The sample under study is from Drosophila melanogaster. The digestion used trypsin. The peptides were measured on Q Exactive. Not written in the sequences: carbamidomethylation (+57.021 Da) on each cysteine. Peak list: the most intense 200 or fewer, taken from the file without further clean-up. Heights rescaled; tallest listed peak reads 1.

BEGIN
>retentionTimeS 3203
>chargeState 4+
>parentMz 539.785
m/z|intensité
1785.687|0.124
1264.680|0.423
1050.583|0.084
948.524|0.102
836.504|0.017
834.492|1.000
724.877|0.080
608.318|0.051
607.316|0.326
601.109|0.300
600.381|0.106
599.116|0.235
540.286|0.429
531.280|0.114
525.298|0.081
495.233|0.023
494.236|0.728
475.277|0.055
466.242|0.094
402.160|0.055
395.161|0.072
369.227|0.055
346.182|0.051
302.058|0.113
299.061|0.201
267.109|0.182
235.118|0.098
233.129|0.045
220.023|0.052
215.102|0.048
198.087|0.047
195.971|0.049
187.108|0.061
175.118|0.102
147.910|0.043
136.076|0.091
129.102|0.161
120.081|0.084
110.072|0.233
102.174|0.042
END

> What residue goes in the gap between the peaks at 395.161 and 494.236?
Taking the difference yields 99.075, in agreement with valine (V), residue mass 99.068.

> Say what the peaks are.
175.12: y1 +R
600.38: y5
369.23: y6++ +H
834.49: y7 +P
948.52: y8 +N
525.30: y9++ +T
724.88: y13++
267.11: b2 +HE
395.16: b4 +AG
198.09: b4++
494.24: b5 +V
607.32: b6 +I
466.24: a5
187.11: int(DV-CO)
215.10: int(DV)
235.12: int(PH)
402.16: int(TNAD)
110.07: immonium H
608.32: b6 M+1

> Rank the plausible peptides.
1. HEAGVITNADVTNPHQVVVR (prob. 99%)

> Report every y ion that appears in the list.
y1, y5, y6, y7, y8, y9 and y13.

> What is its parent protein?
PFTAIRE-interacting factor 1B (Pif1B, Q8WTI7), residues 960 to 979.

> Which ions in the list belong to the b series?
b2, b4, b5 and b6.

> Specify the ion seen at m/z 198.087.
That's b4++ at m/z 198.087, in other words the first 4 residues (HEAG), charge 2+.